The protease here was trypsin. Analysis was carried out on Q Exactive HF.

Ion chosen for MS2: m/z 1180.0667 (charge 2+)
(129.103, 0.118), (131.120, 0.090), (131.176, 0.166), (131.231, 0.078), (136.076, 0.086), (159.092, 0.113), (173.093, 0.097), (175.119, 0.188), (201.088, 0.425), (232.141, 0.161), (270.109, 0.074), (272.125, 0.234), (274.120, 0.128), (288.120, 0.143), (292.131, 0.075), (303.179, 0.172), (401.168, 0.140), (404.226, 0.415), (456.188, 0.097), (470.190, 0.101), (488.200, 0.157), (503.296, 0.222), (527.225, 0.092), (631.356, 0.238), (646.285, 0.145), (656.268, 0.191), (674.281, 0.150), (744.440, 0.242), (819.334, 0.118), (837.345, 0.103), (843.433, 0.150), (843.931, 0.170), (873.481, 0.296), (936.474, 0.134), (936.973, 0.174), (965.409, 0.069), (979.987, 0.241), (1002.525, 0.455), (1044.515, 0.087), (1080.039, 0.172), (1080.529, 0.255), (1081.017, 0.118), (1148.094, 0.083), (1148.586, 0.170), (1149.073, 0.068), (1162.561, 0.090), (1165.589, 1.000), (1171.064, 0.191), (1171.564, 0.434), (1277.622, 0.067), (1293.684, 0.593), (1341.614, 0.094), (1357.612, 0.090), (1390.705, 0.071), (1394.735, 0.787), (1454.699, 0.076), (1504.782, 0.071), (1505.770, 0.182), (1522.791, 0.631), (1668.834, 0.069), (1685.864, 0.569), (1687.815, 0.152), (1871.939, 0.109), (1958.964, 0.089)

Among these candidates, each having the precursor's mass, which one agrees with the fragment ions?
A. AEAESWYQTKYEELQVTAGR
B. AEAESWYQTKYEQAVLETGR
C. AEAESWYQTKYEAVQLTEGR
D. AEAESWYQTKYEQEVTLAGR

The answer is A. b and y ions with a match: 28 for A, 24 for B, 24 for C and 25 for D.

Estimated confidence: 99%
Fragment ions:
136.08  immonium Y
159.09  immonium W
173.09  a2
175.12  y1
201.09  b2
232.14  y2
270.11  int AES-H2O
272.13  b3
274.12  int SW
288.12  int AES
292.13  int YQ
303.18  y3
401.17  b4
404.23  y4
470.19  b5-H2O
488.20  b5
503.30  y5
631.36  y6
646.29  a6
656.27  b6-H2O
674.28  b6
744.44  y7
819.33  b7-H2O
837.35  b7
843.43  y14++
843.93  y14++ 13C
873.48  y8
936.47  y15++
936.97  y15++ 13C
965.41  b8
979.99  y16++
1002.53  y9
1044.52  y17++
1165.59  y10
1171.06  p-H2O++
1171.56  p-NH3++
1293.68  y11
1357.61  b11
1394.74  y12
1504.78  y13-H2O
1505.77  y13-NH3
1522.79  y13
1668.83  y14-NH3
1685.86  y14
1871.94  y15
1958.96  y16